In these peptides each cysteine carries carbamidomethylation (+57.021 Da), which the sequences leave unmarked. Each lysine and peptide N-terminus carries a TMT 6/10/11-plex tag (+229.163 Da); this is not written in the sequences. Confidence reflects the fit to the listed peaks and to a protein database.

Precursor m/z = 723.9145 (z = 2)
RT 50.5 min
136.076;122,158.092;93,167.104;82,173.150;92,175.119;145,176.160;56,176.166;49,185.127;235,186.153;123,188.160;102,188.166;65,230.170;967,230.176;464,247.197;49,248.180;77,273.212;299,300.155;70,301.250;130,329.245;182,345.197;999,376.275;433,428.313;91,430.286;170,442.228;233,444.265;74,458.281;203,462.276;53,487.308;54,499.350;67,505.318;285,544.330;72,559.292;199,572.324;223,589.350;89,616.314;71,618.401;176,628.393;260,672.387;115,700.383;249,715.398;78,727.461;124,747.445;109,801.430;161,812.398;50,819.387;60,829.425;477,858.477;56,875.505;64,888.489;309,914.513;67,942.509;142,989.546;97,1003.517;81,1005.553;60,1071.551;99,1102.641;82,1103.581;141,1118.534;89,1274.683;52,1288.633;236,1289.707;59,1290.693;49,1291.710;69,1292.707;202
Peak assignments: y1 +K (376.275) | y2 +E (505.318) | y3 +I (618.401) | y4 +E (747.445) | y5 +Q (875.505) | y6 +N (989.546) | b1 +D (345.197) | b2 +L (458.281) | b3 +N (572.324) | b4 +Q (700.383) | b5 +E (829.425) | b6 +I (942.509) | b7 +E (1071.551) | y2-H2O (487.308) | y5-NH3 (858.477) | b5-NH3 (812.398) | a2 (430.286) | a3 (544.330) | a4 (672.387) | a5 (801.430) | a6 (914.513) | p-NH3^2 (715.398) | tag ion (230.170)
Proposed sequence: DLNQEIEK, probability 0.99
Modifications: only the fixed ones | Mass error: +0.9 ppm | Intensity explained: 51% | Backbone bonds with an ion: 7 of 7 | Source protein: Leucine zipper protein 1 (LUZP1, Q86V48) | Species: Homo sapiens | Residues whose order the peaks leave open: none

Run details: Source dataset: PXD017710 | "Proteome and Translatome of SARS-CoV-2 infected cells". Sample species: Homo sapiens. The sample: run type: fraction series; material: cells; fraction: 2. Enzymatic digestion was performed using trypsin. Acquisition details: instrument Q Exactive HF, fragmentation HCD.